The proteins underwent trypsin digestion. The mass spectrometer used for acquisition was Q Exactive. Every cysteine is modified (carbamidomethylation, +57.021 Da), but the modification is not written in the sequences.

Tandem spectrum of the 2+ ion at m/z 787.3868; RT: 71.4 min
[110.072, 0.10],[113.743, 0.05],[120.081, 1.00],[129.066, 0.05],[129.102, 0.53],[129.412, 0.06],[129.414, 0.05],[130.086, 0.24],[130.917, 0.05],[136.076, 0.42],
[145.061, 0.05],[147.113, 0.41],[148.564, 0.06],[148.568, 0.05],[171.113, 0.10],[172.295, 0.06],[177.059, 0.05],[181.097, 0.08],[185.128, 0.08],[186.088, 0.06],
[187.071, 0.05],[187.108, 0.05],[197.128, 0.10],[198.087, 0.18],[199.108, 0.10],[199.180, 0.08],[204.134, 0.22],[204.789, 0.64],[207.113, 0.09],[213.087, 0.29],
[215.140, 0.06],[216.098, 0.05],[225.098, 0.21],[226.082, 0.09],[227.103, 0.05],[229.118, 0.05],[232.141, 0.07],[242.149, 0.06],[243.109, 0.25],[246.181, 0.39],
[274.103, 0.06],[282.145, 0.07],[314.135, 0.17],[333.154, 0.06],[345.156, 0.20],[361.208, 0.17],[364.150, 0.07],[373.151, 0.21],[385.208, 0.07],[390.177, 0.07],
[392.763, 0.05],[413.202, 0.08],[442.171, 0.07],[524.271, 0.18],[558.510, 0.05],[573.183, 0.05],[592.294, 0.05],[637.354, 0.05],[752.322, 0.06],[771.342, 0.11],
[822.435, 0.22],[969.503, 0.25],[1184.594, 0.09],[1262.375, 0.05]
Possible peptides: {"QNFSQFGQIYDVK": 0.99}
Mods: none
Precursor error: +1.1 ppm
Intensity explained: 57%
Cleavages seen: 9 of 12
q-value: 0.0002
Annotation: 120.08 is Imm-F, 129.10 is y1-H2O, 130.09 is y1-NH3, 136.08 is Imm-Y, 147.11 is y1, 186.09 is int(GQ), 198.09 is int(SQ-H2O), 216.10 is int(SQ), 225.10 is b2-H2O, 226.08 is b2-NH3, 242.15 is int(QI), 243.11 is b2, 246.18 is y2, 333.15 is int(QFG), 361.21 is y3, 373.15 is b3-NH3, 390.18 is b3, 524.27 is y4, 637.35 is y5, 822.44 is y7, 969.50 is y8, 1184.59 is y10